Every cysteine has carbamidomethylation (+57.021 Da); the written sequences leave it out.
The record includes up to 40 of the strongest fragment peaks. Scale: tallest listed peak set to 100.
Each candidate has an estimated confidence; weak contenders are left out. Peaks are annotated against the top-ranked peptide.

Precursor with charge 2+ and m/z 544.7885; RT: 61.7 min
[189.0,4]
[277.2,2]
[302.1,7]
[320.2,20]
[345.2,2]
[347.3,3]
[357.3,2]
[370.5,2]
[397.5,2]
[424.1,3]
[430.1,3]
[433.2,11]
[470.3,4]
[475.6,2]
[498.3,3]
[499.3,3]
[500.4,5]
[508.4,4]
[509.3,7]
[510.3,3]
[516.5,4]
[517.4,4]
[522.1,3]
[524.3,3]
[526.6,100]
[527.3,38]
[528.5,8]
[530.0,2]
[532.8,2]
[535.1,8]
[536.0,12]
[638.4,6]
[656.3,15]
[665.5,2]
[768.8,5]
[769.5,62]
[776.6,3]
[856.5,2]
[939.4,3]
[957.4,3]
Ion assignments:
320.2: y3 +STL
433.2: y4 +L
665.5: y6 +TM
277.2: b2 +YI
424.1: b3 +F
656.3: b5 +TM
769.5: b6 +L
856.5: b7 +S
957.4: b8 +T
302.1: y3-H2O
638.4: b5-H2O
939.4: b8-H2O
536.0: precursor-H2O 2+
Ranking:
* YIFTMLSTL | 0.99
Modifications: none
Species: Homo sapiens
Measured neutral mass: 1087.562 Da

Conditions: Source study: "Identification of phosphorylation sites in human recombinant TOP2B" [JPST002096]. Source organism: Homo sapiens. Conditions of this sample: strain: HEK293 (protein source); material: recombinant deubiquitinated TOP2B protein, gel band; treatment: ERK2 kinase; method: nano C18 LC-MS/MS, LTQ-Orbitrap Velos Pro, CID top-10. Digestion was done with trypsin. The fragmentation method was CID. Low-resolution MS/MS; allow 0.5 m/z on fragment masses.